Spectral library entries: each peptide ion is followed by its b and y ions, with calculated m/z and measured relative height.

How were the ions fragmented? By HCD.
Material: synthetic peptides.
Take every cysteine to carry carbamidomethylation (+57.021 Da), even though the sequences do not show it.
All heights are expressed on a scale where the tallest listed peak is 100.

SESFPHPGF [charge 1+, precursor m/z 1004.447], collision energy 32
BEGIN PEAKS
320.160  100 <y3>
685.294  94 <b6>
554.272  74 <y5>
304.114  15 <b3>
788.373  15 <y7>
457.219  14 <y4>
217.082  12 <b2>
548.235  11 <b5>
839.368  9 <b8>
701.341  7 <y6>
451.182  5 <b4>
END PEAKS

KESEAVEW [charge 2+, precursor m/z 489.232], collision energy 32
BEGIN PEAKS
205.097  100 <y1>
644.325  44 <b6>
773.368  39 <b7>
545.257  34 <b5>
387.187  15 <b7++>
258.145  12 <b2>
474.219  9 <b4>
334.140  6 <y2>
345.177  6 <b3>
END PEAKS

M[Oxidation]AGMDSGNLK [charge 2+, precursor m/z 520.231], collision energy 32
BEGIN PEAKS
821.382  100 <y8>
219.080  52 <b2>
518.293  52 <y5>
633.320  49 <y6>
892.419  32 <y9>
764.361  21 <y7>
276.101  17 <b3>
147.113  16 <y1>
431.261  12 <y4>
260.197  9 <y2>
374.240  5 <y3>
522.169  3 <b5>
780.265  1 <b8>
END PEAKS

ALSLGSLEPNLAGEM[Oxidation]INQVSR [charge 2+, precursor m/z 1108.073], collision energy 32
BEGIN PEAKS
1444.721  100 <y13>
1049.504  32 <y9>
1120.542  29 <y10>
1573.764  27 <y14>
722.864  21 <y13++>
272.160  20 <b3>
175.119  18 <y1>
185.128  18 <b2>
771.425  17 <b8>
603.321  15 <y5>
716.405  15 <y6>
1233.626  14 <y11>
262.151  11 <y2>
529.298  11 <b6>
1830.901  11 <y17>
442.266  8 <b5>
END PEAKS

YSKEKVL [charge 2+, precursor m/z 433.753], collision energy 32
BEGIN PEAKS
132.102  100 <y1>
703.435  91 <y6>
616.403  63 <y5>
508.240  53 <b4>
352.221  47 <y6++>
368.205  43 <b6++>
251.103  37 <b2>
636.335  34 <b5>
488.308  33 <y4>
359.265  30 <y3>
231.170  26 <y2>
735.404  22 <b6>
379.198  14 <b3>
308.705  11 <y5++>
318.671  9 <b5++>
END PEAKS

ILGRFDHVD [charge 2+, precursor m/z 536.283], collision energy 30
BEGIN PEAKS
420.230  100 <b7++>
839.452  44 <b7>
469.764  33 <b8++>
702.393  16 <b6>
845.390  16 <y7>
233.113  13 <y2>
479.741  10 <y8++>
958.474  7 <y8>
227.175  5 <b2>
370.172  5 <y3>
423.199  2 <y7++>
440.298  2 <b4>
END PEAKS

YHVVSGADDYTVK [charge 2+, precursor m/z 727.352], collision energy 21
BEGIN PEAKS
301.130  100 <b2>
400.198  75 <b3>
1153.573  70 <y11>
1054.505  59 <y10>
955.437  43 <y9>
499.266  34 <b4>
645.820  25 <y12++>
868.405  21 <y8>
586.298  14 <b5>
510.292  8 <y4>
625.319  5 <y5>
740.346  5 <y6>
944.411  5 <b9>
147.113  4 <y1>
714.357  4 <b7>
811.383  4 <y7>
1307.590  4 <b12>
246.181  3 <y2>
347.229  3 <y3>
643.320  3 <b6>
1107.474  2 <b10>
1208.522  2 <b11>
END PEAKS

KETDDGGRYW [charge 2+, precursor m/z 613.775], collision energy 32
BEGIN PEAKS
969.406  100 <y8>
1098.449  63 <y9>
638.305  58 <y5>
753.331  45 <y6>
868.358  27 <y7>
258.145  11 <b2>
474.219  7 <b4>
205.097  6 <y1>
368.160  6 <y2>
430.199  6 <b8++>
589.246  6 <b5>
359.193  4 <b3>
511.731  4 <b9++>
581.283  4 <y4>
524.262  2 <y3>
703.289  1 <b7>
859.390  1 <b8>
END PEAKS

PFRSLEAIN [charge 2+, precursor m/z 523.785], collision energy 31
BEGIN PEAKS
801.425  100 <b7>
133.061  54 <y1>
802.442  37 <y7>
401.216  36 <b7++>
914.509  36 <b8>
730.388  30 <b6>
401.725  12 <y7++>
365.698  11 <b6++>
246.145  7 <y2>
601.346  4 <b5>
301.176  2 <b5++>
949.510  2 <y8>
457.758  1 <b8++>
END PEAKS